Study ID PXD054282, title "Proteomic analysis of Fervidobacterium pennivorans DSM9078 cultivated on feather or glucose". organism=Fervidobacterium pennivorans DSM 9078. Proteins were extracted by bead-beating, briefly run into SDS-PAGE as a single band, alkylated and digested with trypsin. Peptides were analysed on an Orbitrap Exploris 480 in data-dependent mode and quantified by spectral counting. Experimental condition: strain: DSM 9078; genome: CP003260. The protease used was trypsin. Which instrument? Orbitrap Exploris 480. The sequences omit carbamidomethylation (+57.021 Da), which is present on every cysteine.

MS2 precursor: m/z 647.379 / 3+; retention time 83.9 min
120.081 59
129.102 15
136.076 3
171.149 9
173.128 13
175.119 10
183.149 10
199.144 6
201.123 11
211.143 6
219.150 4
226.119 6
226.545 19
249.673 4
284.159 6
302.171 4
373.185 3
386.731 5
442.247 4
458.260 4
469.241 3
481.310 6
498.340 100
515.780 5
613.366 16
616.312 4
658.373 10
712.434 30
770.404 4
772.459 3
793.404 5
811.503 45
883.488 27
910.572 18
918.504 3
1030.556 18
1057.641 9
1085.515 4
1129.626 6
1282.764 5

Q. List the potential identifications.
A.
1. LSTLKDPQFVVVDPLLR (0.99)

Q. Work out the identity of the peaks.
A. 175.12 = y1 | 498.34 = y4 | 249.67 = y4 2+ | 613.37 = y5 | 712.43 = y6 | 811.50 = y7 | 910.57 = y8 | 1057.64 = y9 | 201.12 = b2 | 302.17 = b3 | 658.37 = b6 | 883.49 = b8 | 442.25 = b8 2+ | 1030.56 = b9 | 515.78 = b9 2+ | 1129.63 = b10 | 481.31 = y4-NH3 | 284.16 = b3-H2O | 173.13 = a2 | 171.15 = int VV-CO | 183.15 = int PL-CO | 199.14 = int VV | 211.14 = int PL | 226.12 = int PQ | 373.19 = int PQF | 458.26 = int TLKD | 469.24 = int KDPQ | 120.08 = F immonium